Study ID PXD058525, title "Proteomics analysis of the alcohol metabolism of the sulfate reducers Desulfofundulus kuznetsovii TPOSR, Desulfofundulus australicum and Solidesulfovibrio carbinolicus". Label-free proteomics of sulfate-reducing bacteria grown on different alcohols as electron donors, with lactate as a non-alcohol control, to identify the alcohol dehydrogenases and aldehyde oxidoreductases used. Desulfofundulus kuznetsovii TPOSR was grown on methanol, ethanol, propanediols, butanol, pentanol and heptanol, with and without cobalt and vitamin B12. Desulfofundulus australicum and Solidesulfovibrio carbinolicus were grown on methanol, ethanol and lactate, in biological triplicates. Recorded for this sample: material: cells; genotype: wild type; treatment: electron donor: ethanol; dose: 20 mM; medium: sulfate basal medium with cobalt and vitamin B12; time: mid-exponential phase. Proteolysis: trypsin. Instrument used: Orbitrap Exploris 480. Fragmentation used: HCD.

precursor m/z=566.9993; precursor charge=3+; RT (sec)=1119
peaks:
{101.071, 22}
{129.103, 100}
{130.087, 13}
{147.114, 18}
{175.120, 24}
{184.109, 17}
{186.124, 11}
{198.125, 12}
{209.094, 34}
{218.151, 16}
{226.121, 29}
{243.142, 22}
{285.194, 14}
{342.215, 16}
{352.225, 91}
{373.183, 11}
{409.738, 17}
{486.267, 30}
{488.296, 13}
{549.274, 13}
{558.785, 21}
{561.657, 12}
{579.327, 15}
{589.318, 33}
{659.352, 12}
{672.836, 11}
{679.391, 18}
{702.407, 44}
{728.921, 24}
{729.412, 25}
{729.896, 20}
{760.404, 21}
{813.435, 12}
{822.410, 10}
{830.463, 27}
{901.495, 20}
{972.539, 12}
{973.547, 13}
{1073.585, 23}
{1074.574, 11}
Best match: NKVGKVTAAQIEEIAK - high
Modifications: none; Precursor mass error: +5.0 ppm; Matched intensity: 53%; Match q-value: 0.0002; Source protein: Large ribosomal subunit protein uL11 (rplK, A0A4P6HJY7); Protein positions: 95-110; Precursor neutral mass: 1697.976 Da; Stretches of unproven order: N1-K2, G4-V6, E12-I14
Peak assignments: 101.071 imm(Q), 129.103 y1-18, 130.087 y1-17, 147.114 y1, 218.151 y2, 226.121 b2-17, 243.142 b2, 285.194 internal KVG, 342.215 b3, 589.318 y5, 679.391 y13^2, 702.407 y6, 728.921 y14^2, 813.435 y7-17, 830.463 y7, 901.495 y8, 972.539 y9, 973.547 y9 isotope, 1073.585 y10